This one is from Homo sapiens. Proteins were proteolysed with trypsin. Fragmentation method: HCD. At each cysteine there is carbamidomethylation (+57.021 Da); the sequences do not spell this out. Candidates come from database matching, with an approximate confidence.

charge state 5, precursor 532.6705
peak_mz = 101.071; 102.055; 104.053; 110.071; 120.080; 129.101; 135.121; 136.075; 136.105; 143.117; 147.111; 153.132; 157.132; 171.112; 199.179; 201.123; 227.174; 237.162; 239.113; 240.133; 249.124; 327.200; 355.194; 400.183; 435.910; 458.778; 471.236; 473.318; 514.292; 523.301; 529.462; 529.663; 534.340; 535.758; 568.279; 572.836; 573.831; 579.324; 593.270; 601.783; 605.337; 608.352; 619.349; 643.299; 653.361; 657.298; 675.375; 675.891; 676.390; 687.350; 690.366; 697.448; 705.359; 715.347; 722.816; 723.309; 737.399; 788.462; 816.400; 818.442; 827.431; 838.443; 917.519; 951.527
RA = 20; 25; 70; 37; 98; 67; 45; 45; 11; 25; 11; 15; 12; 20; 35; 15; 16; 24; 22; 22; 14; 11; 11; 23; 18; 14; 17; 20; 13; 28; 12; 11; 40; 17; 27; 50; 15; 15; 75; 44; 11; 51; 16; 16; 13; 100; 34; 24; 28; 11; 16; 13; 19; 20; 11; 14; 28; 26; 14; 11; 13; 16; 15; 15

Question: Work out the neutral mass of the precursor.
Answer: M = (m/z − 1.00728) × 5 = 2658.316 Da.

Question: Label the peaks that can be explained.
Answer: imm(Q) 101.071 | imm(E) 102.055 | imm(M) 104.053 | imm(H) 110.071 | imm(F) 120.080 | y1-H2O+ 129.101 | internal-AV-CO 143.117 | y1+ 147.111 | internal-AV 171.112 | internal-LS 201.123 | y4++ 237.162 | y8++ 458.778 | b7++ 471.236 | y4+ 473.318 | y9-H2O++ 514.292 | y9++ 523.301 | b8++ 535.758 | y10++ 572.836 | b9++ 593.270 | y11++ 608.352 | b10++ 657.298 | y6+ 675.375 | b5+ 690.366 | b11++ 722.816 | y7+ 788.462 | b6+ 827.431

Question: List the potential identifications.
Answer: SFRWLHNEDQMAVEKLSDGIRK, 99%

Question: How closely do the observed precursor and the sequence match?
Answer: That is an error of -6.6 ppm, since the calculated m/z is 532.6740.

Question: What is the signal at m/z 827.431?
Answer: What appears at m/z 827.431 is b6+, namely the first 6 residues (SFRWLH), charge 1+.

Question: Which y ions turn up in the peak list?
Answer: y1, y4, y6, y7, y8, y9, y10 and y11.

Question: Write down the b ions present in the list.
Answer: b5, b6, b7, b8, b9, b10 and b11.